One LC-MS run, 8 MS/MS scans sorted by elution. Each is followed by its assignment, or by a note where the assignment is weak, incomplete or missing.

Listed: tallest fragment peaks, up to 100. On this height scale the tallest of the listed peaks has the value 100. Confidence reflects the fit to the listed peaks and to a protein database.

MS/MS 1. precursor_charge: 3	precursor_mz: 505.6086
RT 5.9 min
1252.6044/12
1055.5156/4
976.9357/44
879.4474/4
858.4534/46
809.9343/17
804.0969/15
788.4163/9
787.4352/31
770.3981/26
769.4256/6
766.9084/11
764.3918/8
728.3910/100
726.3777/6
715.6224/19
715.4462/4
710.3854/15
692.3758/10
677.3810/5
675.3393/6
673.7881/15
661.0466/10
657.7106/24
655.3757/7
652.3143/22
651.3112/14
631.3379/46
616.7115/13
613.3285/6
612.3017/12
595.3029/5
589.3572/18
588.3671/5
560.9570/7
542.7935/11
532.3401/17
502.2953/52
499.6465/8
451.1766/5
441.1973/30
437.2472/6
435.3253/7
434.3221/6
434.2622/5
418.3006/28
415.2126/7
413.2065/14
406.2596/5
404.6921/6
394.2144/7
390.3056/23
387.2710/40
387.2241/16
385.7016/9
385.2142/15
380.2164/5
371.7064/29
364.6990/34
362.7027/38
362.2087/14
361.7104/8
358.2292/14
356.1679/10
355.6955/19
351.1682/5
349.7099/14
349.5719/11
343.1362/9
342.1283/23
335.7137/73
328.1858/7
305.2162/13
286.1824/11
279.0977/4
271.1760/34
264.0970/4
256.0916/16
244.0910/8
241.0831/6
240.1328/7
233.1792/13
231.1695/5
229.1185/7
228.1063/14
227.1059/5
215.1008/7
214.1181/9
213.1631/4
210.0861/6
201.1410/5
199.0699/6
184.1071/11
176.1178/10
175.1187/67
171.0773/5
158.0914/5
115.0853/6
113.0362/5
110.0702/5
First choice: [+304.2071]-LNGTD[-18.0106]PEDVIR 50%; [+304.2071]-LNGT[-18.0106]DPEDVIR 40%
Peak assignments under the best match: 158.0914: y1-NH3 | 175.1187: y1 | 256.0916: int GTD[-18.0106] | 271.1760: y2-NH3 | 328.1858: int DVI | 342.1283: int PED | 355.6955: y6-H2O²⁺ | 364.6990: y6²⁺ | 387.2710: y3 | 390.3056: a1 | 404.6921: y7-NH3²⁺ | 413.2065: y7²⁺ | 418.3006: b1 | 441.1973: int PEDV | 502.2953: y4 | 532.3401: b2 | 589.3572: b3 | 613.3285: y5-H2O | 631.3379: y5 | 710.3854: y6-H2O | 728.3910: y6 | 770.3981: b5-NH3 | 787.4352: b5

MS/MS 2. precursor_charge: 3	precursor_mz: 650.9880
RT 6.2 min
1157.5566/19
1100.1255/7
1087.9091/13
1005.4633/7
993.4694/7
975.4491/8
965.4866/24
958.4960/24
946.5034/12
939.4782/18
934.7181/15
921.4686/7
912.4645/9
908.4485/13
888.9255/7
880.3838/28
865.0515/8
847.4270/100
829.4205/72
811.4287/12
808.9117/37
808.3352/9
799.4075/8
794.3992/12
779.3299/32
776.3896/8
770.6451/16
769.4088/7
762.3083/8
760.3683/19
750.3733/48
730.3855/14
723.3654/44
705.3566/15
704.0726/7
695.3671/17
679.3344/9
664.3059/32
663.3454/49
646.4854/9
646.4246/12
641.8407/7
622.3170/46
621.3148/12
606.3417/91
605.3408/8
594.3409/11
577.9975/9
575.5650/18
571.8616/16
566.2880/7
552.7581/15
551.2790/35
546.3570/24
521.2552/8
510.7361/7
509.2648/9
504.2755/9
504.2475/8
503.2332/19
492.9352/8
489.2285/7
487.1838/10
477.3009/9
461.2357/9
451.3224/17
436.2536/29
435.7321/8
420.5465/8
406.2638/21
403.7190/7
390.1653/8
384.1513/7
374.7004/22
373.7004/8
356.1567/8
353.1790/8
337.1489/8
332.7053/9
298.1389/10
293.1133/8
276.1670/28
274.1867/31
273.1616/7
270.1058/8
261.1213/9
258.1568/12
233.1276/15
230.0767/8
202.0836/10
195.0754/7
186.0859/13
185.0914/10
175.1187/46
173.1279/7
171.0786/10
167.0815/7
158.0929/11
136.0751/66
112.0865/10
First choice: [+304.2071]-TAEYTSITDC[+57.0215]IDTR at M+1 99%
Bonds covered: 11 of 13; From protein: Transient receptor potential cation channel subfamily M member 3 (TRPM3, Q9HCF6)
Peak assignments: 112.0865: immonium R-NH3 | 136.0751: immonium Y | 158.0929: y1-NH3 | 175.1187: y1 | 258.1568: y2-H2O | 276.1670: y2 | 390.1653: y6²⁺ | 406.2638: b1 | 477.3009: b2 | 504.2755: y4 | 606.3417: b3 | 664.3059: y5 | 762.3083: y6-NH3 | 769.4088: b4 | 779.3299: y6 | 880.3838: y7 | 939.4782: b6-H2O | 975.4491: y8-H2O | 993.4694: y8

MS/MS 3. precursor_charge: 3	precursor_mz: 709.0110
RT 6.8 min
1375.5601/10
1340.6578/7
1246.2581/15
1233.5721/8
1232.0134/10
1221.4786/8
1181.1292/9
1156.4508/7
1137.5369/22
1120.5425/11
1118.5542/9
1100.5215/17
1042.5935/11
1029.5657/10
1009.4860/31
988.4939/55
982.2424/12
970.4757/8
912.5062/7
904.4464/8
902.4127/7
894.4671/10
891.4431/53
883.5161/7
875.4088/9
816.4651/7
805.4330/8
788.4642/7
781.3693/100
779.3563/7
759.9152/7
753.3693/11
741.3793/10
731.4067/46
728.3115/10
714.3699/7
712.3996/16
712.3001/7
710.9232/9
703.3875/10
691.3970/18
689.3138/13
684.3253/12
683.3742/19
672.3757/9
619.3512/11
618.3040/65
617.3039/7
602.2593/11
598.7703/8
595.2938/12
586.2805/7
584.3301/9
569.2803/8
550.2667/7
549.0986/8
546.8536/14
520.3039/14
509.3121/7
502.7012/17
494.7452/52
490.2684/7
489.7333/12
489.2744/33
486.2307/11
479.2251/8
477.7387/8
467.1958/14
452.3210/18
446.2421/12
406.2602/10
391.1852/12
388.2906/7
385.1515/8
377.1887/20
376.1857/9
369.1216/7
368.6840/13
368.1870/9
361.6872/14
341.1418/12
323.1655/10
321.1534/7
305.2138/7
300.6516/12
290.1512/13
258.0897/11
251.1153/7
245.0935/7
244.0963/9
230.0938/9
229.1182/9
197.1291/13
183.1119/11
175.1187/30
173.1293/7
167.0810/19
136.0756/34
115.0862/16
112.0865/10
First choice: [+304.2071]-TD[-18.0106]DYLDQPC[+57.0215]LETVNR 40%; [+304.2071]-TDD[-18.0106]YLDQPC[+57.0215]LETVNR 40%
From protein: Rab GDP dissociation inhibitor alpha (GDI1, P31150)
Peak assignments under the best match: 112.0865: immonium R-NH3 | 136.0756: immonium Y | 175.1187: y1 | 229.1182: int LD | 230.0938: int PC[+57.0215]-CO | 258.0897: int PC[+57.0215] | 305.2138: tag ion | 406.2602: b1 | 486.2307: y8-NH3²⁺ | 489.2744: y4 | 494.7452: y8²⁺ | 550.2667: y9-NH3²⁺ | 618.3040: b3 | 714.3699: y6-NH3 | 731.4067: y6 | 753.3693: a4 | 781.3693: b4 | 891.4431: y7 | 894.4671: b5 | 970.4757: y8-H2O | 988.4939: y8 | 1009.4860: b6 | 1137.5369: b7

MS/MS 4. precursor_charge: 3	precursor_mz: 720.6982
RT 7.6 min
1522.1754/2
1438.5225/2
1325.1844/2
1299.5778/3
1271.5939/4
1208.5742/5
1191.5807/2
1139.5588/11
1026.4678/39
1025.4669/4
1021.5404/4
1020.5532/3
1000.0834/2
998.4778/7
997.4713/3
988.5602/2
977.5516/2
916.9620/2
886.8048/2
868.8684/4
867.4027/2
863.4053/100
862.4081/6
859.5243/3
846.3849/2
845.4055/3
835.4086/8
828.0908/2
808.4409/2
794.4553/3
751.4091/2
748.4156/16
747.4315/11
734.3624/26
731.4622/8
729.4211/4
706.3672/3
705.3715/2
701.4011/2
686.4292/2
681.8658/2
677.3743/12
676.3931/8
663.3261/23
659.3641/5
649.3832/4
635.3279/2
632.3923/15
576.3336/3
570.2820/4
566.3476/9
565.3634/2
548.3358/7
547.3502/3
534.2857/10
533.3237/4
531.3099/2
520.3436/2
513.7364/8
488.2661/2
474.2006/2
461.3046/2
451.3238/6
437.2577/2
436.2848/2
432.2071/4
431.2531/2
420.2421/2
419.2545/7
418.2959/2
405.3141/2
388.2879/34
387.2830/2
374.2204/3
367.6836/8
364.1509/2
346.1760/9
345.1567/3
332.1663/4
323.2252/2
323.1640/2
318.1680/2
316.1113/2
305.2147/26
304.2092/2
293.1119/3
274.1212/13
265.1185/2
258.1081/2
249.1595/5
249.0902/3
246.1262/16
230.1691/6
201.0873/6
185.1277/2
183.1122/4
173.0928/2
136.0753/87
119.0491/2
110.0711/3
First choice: [+304.2071]-NDEAEYIC[+57.0215]IAEN[-17.0265]K[+304.2071] 70%
Peak assignments: 136.0753: immonium Y | 173.0928: int EA-CO | 185.1277: int IA | 201.0873: int EA | 246.1262: int IC[+57.0215]-CO | 265.1185: int EY-CO | 274.1212: int IC[+57.0215] | 293.1119: int EY | 305.2147: tag ion | 316.1113: int DEA | 345.1567: int C[+57.0215]IA | 364.1509: int AEY | 419.2545: b1 | 431.2531: y5²⁺ | 451.3238: y1 | 474.2006: int C[+57.0215]IAE | 531.3099: y2-NH3 | 534.2857: b2 | 548.3358: y2 | 635.3279: a3 | 659.3641: y3-H2O | 663.3261: b3 | 677.3743: y3 | 706.3672: a4 | 734.3624: b4 | 748.4156: y4 | 835.4086: a5 | 845.4055: b5-H2O | 846.3849: b5-NH3 | 862.4081: y12-H2O²⁺ | 863.4053: b5 | 998.4778: a6 | 1021.5404: y6 | 1026.4678: b6 | 1139.5588: b7 | 1271.5939: a8 | 1299.5778: b8

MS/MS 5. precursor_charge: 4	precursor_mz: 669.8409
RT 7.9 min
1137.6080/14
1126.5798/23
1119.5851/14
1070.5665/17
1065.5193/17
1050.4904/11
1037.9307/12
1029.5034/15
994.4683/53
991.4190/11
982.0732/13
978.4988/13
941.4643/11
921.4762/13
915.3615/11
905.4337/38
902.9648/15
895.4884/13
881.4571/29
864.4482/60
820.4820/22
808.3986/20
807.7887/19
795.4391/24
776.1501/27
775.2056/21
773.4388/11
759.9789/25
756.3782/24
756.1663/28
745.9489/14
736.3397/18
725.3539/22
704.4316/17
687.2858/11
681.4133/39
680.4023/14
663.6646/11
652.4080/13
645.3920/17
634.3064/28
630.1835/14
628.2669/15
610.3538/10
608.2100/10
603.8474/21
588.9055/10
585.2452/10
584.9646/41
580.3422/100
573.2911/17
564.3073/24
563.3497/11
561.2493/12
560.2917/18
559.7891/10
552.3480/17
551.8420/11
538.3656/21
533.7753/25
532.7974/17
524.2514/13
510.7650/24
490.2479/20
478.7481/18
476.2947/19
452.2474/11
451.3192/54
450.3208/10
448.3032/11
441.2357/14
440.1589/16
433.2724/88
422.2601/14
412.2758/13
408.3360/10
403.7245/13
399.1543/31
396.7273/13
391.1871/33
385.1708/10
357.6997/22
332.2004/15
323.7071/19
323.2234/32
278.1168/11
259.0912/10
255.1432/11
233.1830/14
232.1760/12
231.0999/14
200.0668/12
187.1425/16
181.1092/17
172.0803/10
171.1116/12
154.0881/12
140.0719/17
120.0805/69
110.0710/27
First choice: [+304.2071]-QFPEDGSVC[+57.0215]TLPTEETEK[+304.2071] at M+1 99%
Bonds covered: 9 of 17; From protein: Spondin-1 (SPON1, Q9HCB6)
Peak assignments: 120.0805: immonium F | 332.2004: y3-H2O²⁺ | 396.7273: y4-H2O²⁺ | 399.1543: int PEDG | 433.2724: b1 | 441.2357: int LPTE | 451.3192: y1 | 552.3480: a2 | 560.2917: y7-H2O²⁺ | 580.3422: b2 | 681.4133: y3 | 687.2858: int PTEETE | 756.3782: y10²⁺ | 921.4762: b5 | 978.4988: b6 | 1065.5193: b7 | 1119.5851: y7-H2O | 1137.6080: y7

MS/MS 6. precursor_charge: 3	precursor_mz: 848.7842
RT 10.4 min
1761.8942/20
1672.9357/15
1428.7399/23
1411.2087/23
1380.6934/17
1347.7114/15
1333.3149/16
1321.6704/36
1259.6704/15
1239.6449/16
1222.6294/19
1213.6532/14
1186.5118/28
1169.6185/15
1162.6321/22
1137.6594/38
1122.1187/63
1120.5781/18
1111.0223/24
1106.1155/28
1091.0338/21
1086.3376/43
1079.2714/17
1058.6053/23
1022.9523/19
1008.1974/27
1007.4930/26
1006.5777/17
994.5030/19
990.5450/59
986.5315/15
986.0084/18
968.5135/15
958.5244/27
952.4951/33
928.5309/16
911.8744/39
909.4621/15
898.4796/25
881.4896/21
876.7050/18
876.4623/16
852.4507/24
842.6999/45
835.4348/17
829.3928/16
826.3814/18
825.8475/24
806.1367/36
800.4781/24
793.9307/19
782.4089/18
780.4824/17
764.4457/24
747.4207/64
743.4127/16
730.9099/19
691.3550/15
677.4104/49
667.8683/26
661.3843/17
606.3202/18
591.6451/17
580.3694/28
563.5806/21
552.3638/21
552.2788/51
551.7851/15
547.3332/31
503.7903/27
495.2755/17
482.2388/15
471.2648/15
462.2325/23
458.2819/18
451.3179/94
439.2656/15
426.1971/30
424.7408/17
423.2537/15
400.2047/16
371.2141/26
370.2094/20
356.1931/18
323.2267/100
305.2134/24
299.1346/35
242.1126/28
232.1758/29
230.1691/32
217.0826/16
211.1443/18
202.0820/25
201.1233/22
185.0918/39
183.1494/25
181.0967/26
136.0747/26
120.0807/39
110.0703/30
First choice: [+304.2071]-ELEAERSLMSSPEDLTK[+304.2071] at M+1 30%
Peak assignments: 305.2134: tag ion | 451.3179: y1 | 495.2755: y6-NH3²⁺ | 503.7903: y6²⁺ | 547.3332: b2 | 551.7851: b7-NH3²⁺ | 552.3638: y2 | 747.4207: b4 | 780.4824: y4 | 876.4623: b5 | 1006.5777: y6 | 1162.6321: y8-H2O

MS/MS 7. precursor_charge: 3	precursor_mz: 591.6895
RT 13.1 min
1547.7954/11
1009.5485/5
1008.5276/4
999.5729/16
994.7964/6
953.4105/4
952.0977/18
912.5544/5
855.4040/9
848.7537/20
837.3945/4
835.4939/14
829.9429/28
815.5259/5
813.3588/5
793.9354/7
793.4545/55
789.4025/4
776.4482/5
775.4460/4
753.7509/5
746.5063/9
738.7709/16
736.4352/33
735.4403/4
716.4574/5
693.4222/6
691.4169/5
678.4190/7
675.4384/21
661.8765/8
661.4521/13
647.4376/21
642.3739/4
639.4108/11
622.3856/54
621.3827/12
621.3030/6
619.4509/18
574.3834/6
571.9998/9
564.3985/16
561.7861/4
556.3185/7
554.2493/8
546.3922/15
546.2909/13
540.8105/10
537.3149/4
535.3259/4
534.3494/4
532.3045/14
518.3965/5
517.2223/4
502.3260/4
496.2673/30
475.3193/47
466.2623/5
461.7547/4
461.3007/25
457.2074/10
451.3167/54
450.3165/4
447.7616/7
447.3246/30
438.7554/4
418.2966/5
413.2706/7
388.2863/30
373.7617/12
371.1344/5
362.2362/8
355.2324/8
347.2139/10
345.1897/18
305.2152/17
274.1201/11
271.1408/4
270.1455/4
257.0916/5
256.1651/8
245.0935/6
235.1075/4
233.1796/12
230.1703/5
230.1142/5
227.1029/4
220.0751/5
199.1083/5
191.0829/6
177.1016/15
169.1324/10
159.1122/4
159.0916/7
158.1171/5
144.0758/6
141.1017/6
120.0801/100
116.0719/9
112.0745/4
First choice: [+304.2071]-GIFNGFSVT[-18.0106]LK[+304.2071] 85%
Bonds covered: 9 of 10; From protein: Solute carrier family 25 member 3 (SLC25A3, Q00325)
Peak assignments: 120.0801: immonium F | 270.1455: int SVT[-18.0106] | 305.2152: tag ion | 362.2362: b1 | 373.7617: y4²⁺ | 447.3246: a2 | 451.3167: y1 | 475.3193: b2 | 546.3922: y2-H2O | 564.3985: y2 | 622.3856: b3 | 647.4376: y3 | 736.4352: b4 | 746.5063: y4 | 775.4460: b5-H2O | 793.4545: b5 | 815.5259: y5-H2O | 1009.5485: b7-H2O

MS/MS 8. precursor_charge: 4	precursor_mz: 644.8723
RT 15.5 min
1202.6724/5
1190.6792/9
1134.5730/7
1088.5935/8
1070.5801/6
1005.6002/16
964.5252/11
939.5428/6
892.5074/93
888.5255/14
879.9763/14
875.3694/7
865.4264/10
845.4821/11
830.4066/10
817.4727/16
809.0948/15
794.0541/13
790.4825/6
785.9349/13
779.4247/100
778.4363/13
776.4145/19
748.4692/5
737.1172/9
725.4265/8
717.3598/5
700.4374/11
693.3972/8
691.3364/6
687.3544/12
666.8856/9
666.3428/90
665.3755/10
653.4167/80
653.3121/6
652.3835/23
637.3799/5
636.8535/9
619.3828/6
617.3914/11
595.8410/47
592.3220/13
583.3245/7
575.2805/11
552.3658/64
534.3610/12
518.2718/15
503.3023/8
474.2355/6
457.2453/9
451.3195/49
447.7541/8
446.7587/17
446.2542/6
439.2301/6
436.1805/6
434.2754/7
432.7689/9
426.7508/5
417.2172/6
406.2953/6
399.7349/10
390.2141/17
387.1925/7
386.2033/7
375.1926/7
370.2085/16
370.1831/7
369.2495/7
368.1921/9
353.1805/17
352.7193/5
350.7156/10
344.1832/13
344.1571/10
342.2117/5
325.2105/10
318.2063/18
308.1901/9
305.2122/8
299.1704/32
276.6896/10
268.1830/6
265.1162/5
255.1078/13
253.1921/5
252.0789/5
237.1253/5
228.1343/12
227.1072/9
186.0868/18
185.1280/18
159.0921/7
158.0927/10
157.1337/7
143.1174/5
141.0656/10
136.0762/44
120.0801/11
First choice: [+304.2071]-TMELLINAIAINSAYTTK[+304.2071] at M+1 99%
Bonds covered: 10 of 17; From protein: Plasma membrane calcium-transporting ATPase 2 (ATP2B2, Q01814)
Peak assignments: 136.0762: immonium Y | 157.1337: int AI-CO | 158.0927: int NA-CO | 185.1280: int AI | 186.0868: int NA | 228.1343: int IN | 265.1162: int YT | 276.6896: y2²⁺ | 299.1704: int INA | 305.2122: tag ion | 318.2063: y3-H2O²⁺ | 369.2495: int AIAI | 370.2085: int NAIA | 386.2033: int AINS | 399.7349: y4-H2O²⁺ | 436.1805: int NSAY | 451.3195: y1 | 534.3610: y2-H2O | 552.3658: y2 | 636.8535: y9²⁺ | 653.4167: y3 | 666.3428: b3 | 693.3972: y10²⁺ | 779.4247: b4 | 785.9349: y12²⁺ | 892.5074: b5 | 1005.6002: b6 | 1070.5801: y7-H2O | 1088.5935: y7 | 1190.6792: b8

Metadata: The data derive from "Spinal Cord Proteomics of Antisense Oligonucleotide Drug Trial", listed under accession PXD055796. The sample was obtained from Homo sapiens. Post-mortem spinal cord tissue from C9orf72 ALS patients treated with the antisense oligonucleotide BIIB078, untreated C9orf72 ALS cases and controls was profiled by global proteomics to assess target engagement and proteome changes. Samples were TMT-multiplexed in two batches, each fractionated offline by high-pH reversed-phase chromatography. Protein cleavage by trypsin. These are HCD spectra acquired on Orbitrap Astral.